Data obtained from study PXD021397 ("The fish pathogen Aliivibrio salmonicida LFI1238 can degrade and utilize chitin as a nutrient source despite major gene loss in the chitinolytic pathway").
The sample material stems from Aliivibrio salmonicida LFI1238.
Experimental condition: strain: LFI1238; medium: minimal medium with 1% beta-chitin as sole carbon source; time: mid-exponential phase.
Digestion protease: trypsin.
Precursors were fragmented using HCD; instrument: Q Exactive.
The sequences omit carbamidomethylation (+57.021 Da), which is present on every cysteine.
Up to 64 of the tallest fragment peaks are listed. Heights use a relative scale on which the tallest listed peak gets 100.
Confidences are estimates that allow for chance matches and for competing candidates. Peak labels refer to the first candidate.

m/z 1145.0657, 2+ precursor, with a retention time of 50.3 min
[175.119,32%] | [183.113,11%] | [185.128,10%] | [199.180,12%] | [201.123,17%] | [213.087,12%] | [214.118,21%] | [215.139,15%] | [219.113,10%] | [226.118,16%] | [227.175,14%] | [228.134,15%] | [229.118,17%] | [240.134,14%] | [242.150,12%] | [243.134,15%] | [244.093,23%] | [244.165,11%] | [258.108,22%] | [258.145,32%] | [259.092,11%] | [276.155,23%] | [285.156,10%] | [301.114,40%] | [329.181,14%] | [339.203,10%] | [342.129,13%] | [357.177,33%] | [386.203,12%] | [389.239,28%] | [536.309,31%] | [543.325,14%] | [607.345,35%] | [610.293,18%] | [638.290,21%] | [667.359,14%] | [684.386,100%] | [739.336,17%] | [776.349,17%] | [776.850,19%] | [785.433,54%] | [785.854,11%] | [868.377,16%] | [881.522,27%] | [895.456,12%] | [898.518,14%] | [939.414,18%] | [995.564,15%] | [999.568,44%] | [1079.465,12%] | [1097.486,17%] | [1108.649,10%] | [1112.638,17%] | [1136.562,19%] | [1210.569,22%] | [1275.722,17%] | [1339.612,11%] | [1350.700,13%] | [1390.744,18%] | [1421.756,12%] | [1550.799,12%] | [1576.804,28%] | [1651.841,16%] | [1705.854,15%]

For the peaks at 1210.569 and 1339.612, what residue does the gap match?
The difference is 129.043, which corresponds to glutamate (E), residue mass 129.043.

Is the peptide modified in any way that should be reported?
No, nothing to report.

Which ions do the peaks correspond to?
b2+ (214.118); y2-H2O+ (258.145); y2+ (276.155); b3+ (285.156); y3+ (389.239); y4+ (536.309); y5+ (607.345); a6+ (610.293); b6+ (638.290); b7+ (739.336); b15-H2O++ (776.349); b15-H2O++ M+1 (776.850); b8+ (868.377); b9+ (939.414); b11-H2O+ (1079.465); b11+ (1097.486); p-NH3++ (1136.562); b12+ (1210.569); b13+ (1339.612); y13+ (1421.756); y14+ (1550.799); y15+ (1651.841)

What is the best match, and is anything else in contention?
VNASEHTEASAIEETIAFLEK (99%)

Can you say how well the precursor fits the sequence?
The error is -0.2 ppm, given a calculated m/z of 1145.0659.

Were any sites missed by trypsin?
Zero.